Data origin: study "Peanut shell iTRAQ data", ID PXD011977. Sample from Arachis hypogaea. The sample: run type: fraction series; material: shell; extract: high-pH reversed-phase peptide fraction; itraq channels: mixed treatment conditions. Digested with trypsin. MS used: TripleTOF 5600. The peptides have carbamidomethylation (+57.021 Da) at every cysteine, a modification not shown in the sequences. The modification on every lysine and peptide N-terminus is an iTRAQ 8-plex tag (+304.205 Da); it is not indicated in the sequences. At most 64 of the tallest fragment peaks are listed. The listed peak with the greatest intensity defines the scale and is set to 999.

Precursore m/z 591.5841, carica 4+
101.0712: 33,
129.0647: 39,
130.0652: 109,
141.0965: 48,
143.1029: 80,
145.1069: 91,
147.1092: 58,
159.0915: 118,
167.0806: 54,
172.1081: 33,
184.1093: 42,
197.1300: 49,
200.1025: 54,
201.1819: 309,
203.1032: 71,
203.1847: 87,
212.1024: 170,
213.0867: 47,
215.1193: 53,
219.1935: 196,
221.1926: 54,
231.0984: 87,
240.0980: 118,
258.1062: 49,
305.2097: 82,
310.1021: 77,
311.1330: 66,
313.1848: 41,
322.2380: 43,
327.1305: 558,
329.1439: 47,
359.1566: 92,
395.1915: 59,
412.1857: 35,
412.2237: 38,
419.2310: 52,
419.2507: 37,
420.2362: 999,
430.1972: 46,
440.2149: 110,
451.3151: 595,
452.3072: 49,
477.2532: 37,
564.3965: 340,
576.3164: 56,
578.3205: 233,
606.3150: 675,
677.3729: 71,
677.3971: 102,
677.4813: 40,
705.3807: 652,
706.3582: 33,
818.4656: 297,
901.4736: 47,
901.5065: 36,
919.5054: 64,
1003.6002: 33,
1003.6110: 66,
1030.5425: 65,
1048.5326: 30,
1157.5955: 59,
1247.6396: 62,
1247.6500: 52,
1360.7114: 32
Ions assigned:
  101.0712 imm Q
  159.0915 imm W
  172.1081 QA-CO internal
  200.1025 QA internal
  212.1024 PN internal
  240.0980 EQ-H2O internal
  258.1062 EQ internal
  305.2097 whole tag
  311.1330 EQA-H2O internal
  313.1848 QAL internal
  327.1305 PND internal
  329.1439 EQA internal
  359.1566 TEQ internal
  420.2362 b1+
  451.3151 y1+
  564.3965 y2+
  578.3205 a2+
  606.3150 b2+
  677.4813 y3+
  705.3807 b3+
  818.4656 b4+
  901.5065 b5-H2O+
  919.5054 b5+
  1003.6110 y6+
  1030.5425 b6-H2O+
  1247.6500 b8+
Peptide call: DWVLTEQALPNDLLK
How sure: 0.99
Modified residues: only the fixed ones
Monoisotopic mass: 2362.3358 Da
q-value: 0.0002
Stretches of unproven order: E6-A8, P10-D12